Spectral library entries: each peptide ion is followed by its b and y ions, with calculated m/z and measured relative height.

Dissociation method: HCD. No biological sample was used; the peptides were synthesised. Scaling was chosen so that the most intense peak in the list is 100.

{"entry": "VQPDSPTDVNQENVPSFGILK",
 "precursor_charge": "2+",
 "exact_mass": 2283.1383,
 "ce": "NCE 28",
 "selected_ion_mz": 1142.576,
 "ions": [[1757.907, 10, "y(16)"], [1559.806, 5, "y(14)"], [1523.697, 8, "b(14)"], [1444.779, 8, "y(13)"], [1345.711, 19, "y(12)"], [1231.668, 7, "y(11)"], [1181.543, 2, "b(11)"], [1103.609, 9, "y(10)"], [1053.485, 1, "b(10)"], [974.567, 10, "y(9)"], [939.442, 6, "b(9)"], [879.457, 26, "y(16) 2+"], [860.524, 8, "y(8)"], [761.456, 100, "y(7)"], [725.346, 1, "b(7)"], [664.403, 3, "y(6)"], [616.338, 2, "y(11) 2+"], [577.371, 3, "y(5)"], [527.246, 5, "b(5)"], [430.302, 12, "y(4)"], [373.281, 2, "y(3)"], [260.197, 10, "y(2)"], [228.134, 2, "b(2)"], [147.113, 5, "y(1)"]]}

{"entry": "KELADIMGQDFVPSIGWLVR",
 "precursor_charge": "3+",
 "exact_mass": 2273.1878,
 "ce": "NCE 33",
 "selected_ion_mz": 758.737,
 "ions": [[1347.661, 9, "b(12)"], [1248.593, 11, "b(11)"], [1173.678, 1, "y(10)"], [1101.525, 18, "b(10)"], [1026.609, 7, "y(9)"], [986.498, 4, "b(9)"], [927.541, 100, "y(8)"], [858.439, 3, "b(8)"], [830.488, 14, "y(7)"], [801.417, 10, "b(7)"], [743.456, 9, "y(6)"], [670.377, 8, "b(6)"], [630.372, 16, "y(5)"], [573.351, 3, "y(4)"], [557.293, 5, "b(5)"], [551.266, 6, "b(10) 2+"], [464.274, 24, "y(8) 2+"], [442.266, 2, "b(4)"], [387.271, 2, "y(3)"], [371.229, 2, "b(3)"], [274.187, 2, "y(2)"], [175.119, 5, "y(1)"]]}

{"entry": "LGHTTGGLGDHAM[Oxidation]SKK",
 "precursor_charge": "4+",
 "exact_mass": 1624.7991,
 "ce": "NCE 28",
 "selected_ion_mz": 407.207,
 "ions": [[889.420, 4, "y(8)"], [659.825, 21, "y(13) 2+"], [624.310, 31, "b(7)"], [609.301, 13, "y(12) 2+"], [580.312, 10, "y(5)"], [567.289, 5, "b(6)"], [559.273, 17, "b(12) 2+"], [558.777, 38, "y(11) 2+"], [530.266, 18, "y(10) 2+"], [510.267, 4, "b(5)"], [504.912, 66, "y(15) 3+"], [501.755, 15, "y(9) 2+"], [445.213, 100, "y(8) 2+"], [416.703, 5, "y(7) 2+"], [409.219, 4, "b(4)"], [406.536, 3, "y(12) 3+"], [362.240, 4, "y(3)"], [359.189, 24, "y(6) 2+"], [334.839, 12, "y(9) 3+"], [308.172, 8, "b(3)"], [147.113, 15, "y(1)"]]}

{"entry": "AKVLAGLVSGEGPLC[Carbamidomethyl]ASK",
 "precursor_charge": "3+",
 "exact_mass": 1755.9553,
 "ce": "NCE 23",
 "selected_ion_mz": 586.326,
 "ions": [[1104.535, 4, "y(11)"], [1082.620, 9, "b(12)"], [1025.599, 16, "b(11)"], [1005.467, 69, "y(10)"], [918.435, 44, "y(9)"], [896.556, 11, "b(10)"], [861.413, 24, "y(8)"], [839.535, 19, "b(9)"], [805.932, 2, "b(17) 2+"], [779.419, 3, "y(16) 2+"], [762.416, 2, "b(16) 2+"], [752.503, 58, "b(8)"], [732.371, 100, "y(7)"], [729.885, 1, "y(15) 2+"], [726.898, 3, "b(15) 2+"], [675.349, 59, "y(6)"], [673.343, 5, "y(14) 2+"], [653.434, 88, "b(7)"], [646.882, 1, "b(14) 2+"], [637.824, 4, "y(13) 2+"], [609.313, 2, "y(12) 2+"], [590.340, 1, "b(13) 2+"], [578.297, 6, "y(5)"], [552.771, 18, "y(11) 2+"], [541.814, 13, "b(12) 2+"], [540.350, 9, "b(6)"], [513.303, 17, "b(11) 2+"], [503.237, 64, "y(10) 2+"], [483.329, 13, "b(5)"], [465.213, 17, "y(4)"], [459.721, 21, "y(9) 2+"], [448.782, 4, "b(10) 2+"], [431.210, 11, "y(8) 2+"], [420.271, 16, "b(9) 2+"], [412.292, 13, "b(4)"], [376.755, 15, "b(8) 2+"], [366.689, 46, "y(7) 2+"], [338.178, 33, "y(6) 2+"], [327.221, 7, "b(7) 2+"], [305.182, 13, "y(3)"], [299.208, 3, "b(3)"], [234.145, 11, "y(2)"], [200.139, 8, "b(2)"], [147.113, 5, "y(1)"]]}

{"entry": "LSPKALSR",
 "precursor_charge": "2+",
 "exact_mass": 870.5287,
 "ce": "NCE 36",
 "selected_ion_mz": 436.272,
 "ions": [[758.452, 7, "y(7)"], [671.420, 52, "y(6)"], [574.367, 53, "y(5)"], [497.308, 2, "b(5)"], [446.272, 100, "y(4)"], [379.730, 19, "y(7) 2+"], [375.235, 17, "y(3)"], [336.214, 54, "y(6) 2+"], [287.687, 13, "y(5) 2+"], [262.151, 6, "y(2)"], [201.123, 8, "b(2)"], [175.119, 9, "y(1)"]]}

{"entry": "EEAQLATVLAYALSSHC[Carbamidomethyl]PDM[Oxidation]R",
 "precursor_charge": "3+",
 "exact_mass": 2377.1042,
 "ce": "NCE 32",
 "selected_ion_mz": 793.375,
 "ions": [[1536.693, 17, "y(13)"], [1423.609, 28, "y(12)"], [1352.572, 32, "y(11)"], [1189.509, 35, "y(10)"], [1118.472, 38, "y(9)"], [1060.517, 18, "y(19) 2+"], [1005.388, 56, "y(8)"], [960.969, 47, "y(17) 2+"], [918.356, 29, "y(7)"], [904.427, 100, "y(16) 2+"], [868.908, 76, "y(15) 2+"], [831.324, 26, "y(6)"], [818.385, 23, "y(14) 2+"], [768.850, 56, "y(13) 2+"], [712.308, 32, "y(12) 2+"], [694.265, 35, "y(5)"], [676.790, 29, "y(11) 2+"], [595.258, 14, "y(10) 2+"], [571.272, 20, "b(5)"], [559.740, 11, "y(9) 2+"], [534.234, 51, "y(4)"], [458.188, 26, "b(4)"], [330.130, 26, "b(3)"], [322.154, 96, "y(2)"], [259.092, 71, "b(2)"], [175.119, 18, "y(1)"]]}

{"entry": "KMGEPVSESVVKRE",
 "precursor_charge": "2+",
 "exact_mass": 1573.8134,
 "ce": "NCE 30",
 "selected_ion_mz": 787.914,
 "ions": [[1446.726, 7, "y(13)"], [1315.685, 23, "y(12)"], [1258.664, 4, "y(11)"], [1143.571, 3, "b(11)"], [1129.621, 100, "y(10)"], [1044.503, 2, "b(10)"], [1032.568, 5, "y(9)"], [933.500, 21, "y(8)"], [858.403, 4, "b(8)"], [846.468, 7, "y(7)"], [729.360, 4, "b(7)"], [723.867, 27, "y(13) 2+"], [717.425, 12, "y(6)"], [714.387, 8, "b(13) 2+"], [658.346, 21, "y(12) 2+"], [642.328, 7, "b(6)"], [630.393, 2, "y(5)"], [565.314, 25, "y(10) 2+"], [543.260, 1, "b(5)"], [531.325, 4, "y(4)"], [446.207, 38, "b(4)"], [432.257, 5, "y(3)"], [317.164, 4, "b(3)"], [304.162, 5, "y(2)"], [260.143, 8, "b(2)"], [148.060, 1, "y(1)"]]}

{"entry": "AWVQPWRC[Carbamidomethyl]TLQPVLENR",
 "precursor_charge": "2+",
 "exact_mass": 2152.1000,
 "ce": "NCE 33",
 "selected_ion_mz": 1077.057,
 "ions": [[1978.996, 15, "b(16)"], [1864.953, 22, "b(15)"], [1426.705, 37, "b(11)"], [1298.646, 14, "b(10)"], [1229.631, 24, "y(10)"], [1185.562, 13, "b(9)"], [1069.600, 14, "y(9)"], [968.552, 15, "y(8)"], [834.936, 19, "y(13) 2+"], [727.410, 45, "y(6)"], [357.192, 33, "b(3)"], [289.162, 72, "y(2)"], [258.124, 100, "b(2)"], [175.119, 73, "y(1)"]]}

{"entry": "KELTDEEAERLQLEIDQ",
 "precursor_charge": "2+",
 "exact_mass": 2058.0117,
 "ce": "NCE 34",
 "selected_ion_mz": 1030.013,
 "ions": [[1688.797, 7, "y(14)"], [1587.750, 12, "y(13)"], [1472.723, 21, "y(12)"], [1442.712, 11, "b(12)"], [1343.680, 18, "y(11)"], [1314.654, 20, "b(11)"], [1214.638, 34, "y(10)"], [1201.570, 17, "b(10)"], [1143.600, 23, "y(9)"], [1045.468, 7, "b(9)"], [1014.558, 22, "y(8)"], [956.979, 45, "b(16) 2+"], [916.426, 12, "b(8)"], [899.465, 29, "b(15) 2+"], [845.389, 12, "b(7)"], [842.923, 100, "b(14) 2+"], [778.402, 34, "b(13) 2+"], [721.860, 64, "b(12) 2+"], [716.346, 13, "b(6)"], [657.830, 10, "b(11) 2+"], [601.288, 9, "b(10) 2+"], [587.304, 32, "b(5)"], [472.277, 17, "b(4)"], [375.187, 8, "y(3)"], [371.229, 51, "b(3)"], [262.103, 82, "y(2)"], [258.145, 52, "b(2)"], [147.076, 80, "y(1)"]]}

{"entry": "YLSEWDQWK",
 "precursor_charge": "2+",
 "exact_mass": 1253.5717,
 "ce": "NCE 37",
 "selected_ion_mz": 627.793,
 "ions": [[1091.516, 13, "y(8)"], [978.432, 100, "y(7)"], [891.400, 16, "y(6)"], [762.357, 58, "y(5)"], [576.278, 63, "y(4)"], [493.229, 2, "b(4)"], [461.251, 38, "y(3)"], [364.187, 8, "b(3)"], [333.192, 98, "y(2)"], [277.155, 59, "b(2)"], [147.113, 29, "y(1)"]]}